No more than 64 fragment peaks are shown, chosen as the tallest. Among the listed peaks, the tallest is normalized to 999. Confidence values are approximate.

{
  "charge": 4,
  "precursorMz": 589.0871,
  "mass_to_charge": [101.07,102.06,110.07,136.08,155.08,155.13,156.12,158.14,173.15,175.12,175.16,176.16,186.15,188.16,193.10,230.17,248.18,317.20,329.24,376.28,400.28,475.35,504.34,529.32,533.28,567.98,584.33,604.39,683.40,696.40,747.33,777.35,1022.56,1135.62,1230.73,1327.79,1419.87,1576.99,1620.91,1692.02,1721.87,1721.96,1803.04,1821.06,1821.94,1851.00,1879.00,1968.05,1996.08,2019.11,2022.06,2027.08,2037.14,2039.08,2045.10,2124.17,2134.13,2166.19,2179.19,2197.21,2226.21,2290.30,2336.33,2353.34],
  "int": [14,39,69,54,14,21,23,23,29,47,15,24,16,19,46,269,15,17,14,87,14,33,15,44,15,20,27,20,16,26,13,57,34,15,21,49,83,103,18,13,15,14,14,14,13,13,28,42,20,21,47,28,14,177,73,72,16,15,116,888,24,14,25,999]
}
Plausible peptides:
  [+229.1629]-SSEEDK[+229.1629]K[+229.1629]EEEVK[+229.1629] (high, 90%)
Mods: a TMT 6/10/11-plex tag on the N-terminus, a TMT 6/10/11-plex tag on K6, a TMT 6/10/11-plex tag on K7 and a TMT 6/10/11-plex tag on K12; Chemical formula: C90[13C]16H177N19[15N]4O35; Monoisotopic mass: 2352.3196 Da; Precursor mass error: -0.1 ppm; Share of listed intensity explained: 41%; Cleavages seen: 8 of 11; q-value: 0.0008; Protein: General vesicular transport factor p115 (USO1, O60763); Species: Homo sapiens; Observed mass: 2352.319 Da
Assigned peaks:
- 102.06: E immonium
- 230.17: tag ion
- 317.20: b1
- 376.28: y1
- 475.35: y2
- 533.28: b3
- 604.39: y3
- 777.35: b5
- 1576.99: y7
- 1620.91: b8
- 1692.02: y8
- 1821.06: y9
- 1851.00: a10
- 1879.00: b10
- 2037.14: y11
- 2353.34: precursor

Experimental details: Organism of origin: Homo sapiens. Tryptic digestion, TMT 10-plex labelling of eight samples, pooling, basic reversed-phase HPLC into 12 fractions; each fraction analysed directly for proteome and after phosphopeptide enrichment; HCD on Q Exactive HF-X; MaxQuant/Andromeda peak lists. The sample: strain: iPSC line with NKX2-1 GFP and SFTPC tdTomato reporters; material: iPSC-derived alveolar epithelial type 2 cells; genotype: doxycycline-inducible KRAS G12D in AAVS1; extract: whole proteome; tmt mix: doxycycline vs vehicle. Proteolysis was carried out with trypsin. Instrument: Q Exactive HF-X. Fragments with a clear isotope pattern were recalculated as singly charged ions.